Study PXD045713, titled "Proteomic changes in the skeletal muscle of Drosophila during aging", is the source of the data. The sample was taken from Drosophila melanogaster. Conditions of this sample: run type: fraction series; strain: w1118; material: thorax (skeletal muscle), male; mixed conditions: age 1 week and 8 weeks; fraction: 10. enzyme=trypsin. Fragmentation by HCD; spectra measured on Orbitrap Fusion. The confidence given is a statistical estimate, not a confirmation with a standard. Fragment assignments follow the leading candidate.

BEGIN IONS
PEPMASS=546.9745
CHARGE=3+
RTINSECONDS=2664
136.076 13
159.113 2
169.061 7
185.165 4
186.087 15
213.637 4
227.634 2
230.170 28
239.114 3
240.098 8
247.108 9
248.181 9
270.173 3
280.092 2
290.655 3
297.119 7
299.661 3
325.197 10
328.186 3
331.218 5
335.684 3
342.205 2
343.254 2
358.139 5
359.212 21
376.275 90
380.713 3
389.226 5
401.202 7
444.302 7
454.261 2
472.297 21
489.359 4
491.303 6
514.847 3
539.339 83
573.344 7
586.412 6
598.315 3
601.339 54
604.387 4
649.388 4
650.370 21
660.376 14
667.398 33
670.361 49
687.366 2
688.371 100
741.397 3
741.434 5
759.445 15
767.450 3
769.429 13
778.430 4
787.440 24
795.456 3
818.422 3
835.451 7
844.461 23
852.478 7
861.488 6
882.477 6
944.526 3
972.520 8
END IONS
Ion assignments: 376.275 is y1 +K[TMT6plex], 539.339 is y2 +Y, 270.173 is y2^2, 667.398 is y3 +Q, 795.456 is y4 +Q, 852.478 is y5 +G, 359.212 is b1 +[TMT6plex]-E, 472.297 is b2 +I, 601.339 is b3 +E, 688.371 is b4 +S, 787.440 is b5 +V, 844.461 is b6 +G, 972.520 is b7 +Q, 649.388 is y3-H2O, 650.370 is y3-NH3, 778.430 is y4-NH3, 835.451 is y5-NH3, 670.361 is b4-H2O, 769.429 is b5-H2O, 331.218 is a1, 444.302 is a2, 573.344 is a3, 660.376 is a4, 759.445 is a5, 944.526 is a7, 186.087 is internal GQ, 136.076 is immonium Y, 230.170 is whole tag
Matches: {"[TMT6plex]-EIESVGQQYK[TMT6plex]": "99%"}
Molecular formula: C67[13C]8H121N15[15N]2O23
Calculated mass: 1637.9030 Da
Error: -0.8 ppm
Matched intensity: 81%
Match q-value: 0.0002
Source protein: Aspartate--tRNA ligase, cytoplasmic (AspRS, Q9XYM1)
Protein positions: 354-363
Order not shown by the fragments: none